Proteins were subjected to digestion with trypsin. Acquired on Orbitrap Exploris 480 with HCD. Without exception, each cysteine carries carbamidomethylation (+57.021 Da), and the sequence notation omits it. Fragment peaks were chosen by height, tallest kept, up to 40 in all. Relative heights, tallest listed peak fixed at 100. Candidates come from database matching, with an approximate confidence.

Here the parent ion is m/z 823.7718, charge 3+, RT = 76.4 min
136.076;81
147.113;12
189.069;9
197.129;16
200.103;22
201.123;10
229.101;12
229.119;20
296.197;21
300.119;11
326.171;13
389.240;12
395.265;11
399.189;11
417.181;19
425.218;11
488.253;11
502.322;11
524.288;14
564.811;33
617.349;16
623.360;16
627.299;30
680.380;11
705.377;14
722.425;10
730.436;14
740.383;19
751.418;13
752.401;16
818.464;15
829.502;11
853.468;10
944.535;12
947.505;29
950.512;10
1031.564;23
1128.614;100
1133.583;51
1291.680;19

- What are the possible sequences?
  IDPMPVVVGAAQYPSDVLDIIEK (firm, 99%)

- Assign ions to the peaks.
  147.113	y1
389.240	y3
502.322	y4
617.349	y5
730.436	y6
829.502	y7
944.535	y8
1031.564	y9
1128.614	y10
564.811	y10^2+
1291.680	y11
229.119	b2
326.171	b3
752.401	b7
201.123	a2
197.129	int. PV
200.103	int. AQ
229.101	int. PM
296.197	int. PVV
300.119	int. PSD
395.265	int. PVVV
399.189	int. PSDV
524.288	int. PMPVV
623.360	int. PMPVVV
627.299	int. PSDVLD
136.076	imm(Y)

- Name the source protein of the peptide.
  Indolepyruvate oxidoreductase subunit beta (GQ588_01075, A0A857DF87), residues 101 to 123.

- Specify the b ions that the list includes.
  b2, b3 and b7.

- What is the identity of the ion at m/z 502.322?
  mz=502.322; ion=y4; description=the last 4 residues (IIEK), charge 1+